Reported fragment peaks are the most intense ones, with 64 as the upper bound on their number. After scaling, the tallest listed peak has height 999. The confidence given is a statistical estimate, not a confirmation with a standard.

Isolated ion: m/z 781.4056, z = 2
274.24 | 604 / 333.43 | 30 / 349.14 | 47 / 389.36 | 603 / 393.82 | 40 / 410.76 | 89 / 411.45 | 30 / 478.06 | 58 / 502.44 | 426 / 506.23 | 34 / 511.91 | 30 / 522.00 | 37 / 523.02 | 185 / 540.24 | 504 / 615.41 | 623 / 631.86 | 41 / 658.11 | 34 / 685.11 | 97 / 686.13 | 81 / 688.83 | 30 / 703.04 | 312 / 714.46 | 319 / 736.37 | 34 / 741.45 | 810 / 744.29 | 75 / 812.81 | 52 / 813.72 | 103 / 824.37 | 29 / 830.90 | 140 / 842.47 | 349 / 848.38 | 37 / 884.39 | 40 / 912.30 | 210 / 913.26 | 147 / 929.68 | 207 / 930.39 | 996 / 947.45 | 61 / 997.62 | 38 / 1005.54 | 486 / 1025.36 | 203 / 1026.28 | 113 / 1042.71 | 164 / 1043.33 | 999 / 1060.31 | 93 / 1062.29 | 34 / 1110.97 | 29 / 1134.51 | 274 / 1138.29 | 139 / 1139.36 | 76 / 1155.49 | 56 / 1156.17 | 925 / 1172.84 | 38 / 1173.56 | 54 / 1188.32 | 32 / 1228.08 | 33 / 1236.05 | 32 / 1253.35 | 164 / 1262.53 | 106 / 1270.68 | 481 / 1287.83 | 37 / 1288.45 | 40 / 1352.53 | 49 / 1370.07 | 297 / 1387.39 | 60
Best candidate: (cam)-QNQEYQVLLDVR [about even, 45%]; alternatively something unlisted [about even, 55%]
Measured neutral mass: 1560.797 Da
Peaks accounted for:
y2	274.24
y3	389.36
y4	502.44
y5	615.41
y6	714.46
y7	842.47
y8	1005.54
y9	1134.51
y10	1262.53
y10^2	631.86
y11^2	688.83
b6	848.38
b7	947.45
b8	1060.31
b9	1173.56
b10	1288.45
y7-H2O	824.37
b4-NH3	540.24
b7-NH3	930.39
b8-H2O	1042.71
b9-H2O	1155.49
b10-H2O	1270.68

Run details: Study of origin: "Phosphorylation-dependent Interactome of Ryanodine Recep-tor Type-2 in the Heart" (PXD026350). Sampled organism(s): Mus musculus. Proteins were cut into peptides with trypsin. Peptides were fragmented with CID and the spectra were recorded on LTQ Orbitrap Discovery. Fragment m/z values are accurate only to about 0.5.